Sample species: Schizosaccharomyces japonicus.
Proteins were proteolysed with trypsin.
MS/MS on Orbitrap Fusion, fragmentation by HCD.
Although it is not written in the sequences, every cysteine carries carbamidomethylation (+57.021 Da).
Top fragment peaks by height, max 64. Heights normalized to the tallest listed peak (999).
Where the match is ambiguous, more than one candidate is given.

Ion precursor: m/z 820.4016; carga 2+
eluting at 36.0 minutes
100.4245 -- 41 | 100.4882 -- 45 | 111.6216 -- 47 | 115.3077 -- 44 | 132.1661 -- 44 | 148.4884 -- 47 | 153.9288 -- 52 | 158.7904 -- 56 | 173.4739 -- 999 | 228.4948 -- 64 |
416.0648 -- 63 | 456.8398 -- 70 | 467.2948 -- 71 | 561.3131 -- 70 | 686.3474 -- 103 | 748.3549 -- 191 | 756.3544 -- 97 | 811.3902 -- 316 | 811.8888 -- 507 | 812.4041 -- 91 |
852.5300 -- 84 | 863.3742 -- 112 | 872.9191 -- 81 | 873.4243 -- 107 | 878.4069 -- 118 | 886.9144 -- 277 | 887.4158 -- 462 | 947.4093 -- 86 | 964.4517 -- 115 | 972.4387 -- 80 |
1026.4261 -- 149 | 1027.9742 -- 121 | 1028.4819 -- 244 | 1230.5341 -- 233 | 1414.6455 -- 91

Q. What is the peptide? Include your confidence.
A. KPALGFYDVSEEER (confident)

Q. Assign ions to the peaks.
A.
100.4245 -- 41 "n/a" | 100.4882 -- 45 "n/a" | 111.6216 -- 47 "n/a" | 115.3077 -- 44 "n/a" | 132.1661 -- 44 "n/a" | 148.4884 -- 47 "n/a" | 153.9288 -- 52 "n/a" | 158.7904 -- 56 "n/a" | 173.4739 -- 999 "n/a" | 228.4948 -- 64 "n/a" |
416.0648 -- 63 "n/a" | 456.8398 -- 70 "n/a" | 467.2948 -- 71 "b5" | 561.3131 -- 70 "n/a" | 686.3474 -- 103 "n/a" | 748.3549 -- 191 "y6" | 756.3544 -- 97 "y13(2+)" | 811.3902 -- 316 "p-H2O(2+)" | 811.8888 -- 507 "p-NH3(2+)" | 812.4041 -- 91 "n/a" |
852.5300 -- 84 "n/a" | 863.3742 -- 112 "y7" | 872.9191 -- 81 "n/a" | 873.4243 -- 107 "n/a" | 878.4069 -- 118 "n/a" | 886.9144 -- 277 "n/a" | 887.4158 -- 462 "n/a" | 947.4093 -- 86 "n/a" | 964.4517 -- 115 "n/a" | 972.4387 -- 80 "n/a" |
1026.4261 -- 149 "y8" | 1027.9742 -- 121 "n/a" | 1028.4819 -- 244 "n/a" | 1230.5341 -- 233 "y10" | 1414.6455 -- 91 "y12"

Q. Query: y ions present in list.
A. y6, y7, y8, y10, y12 and y13.

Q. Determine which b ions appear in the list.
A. b5.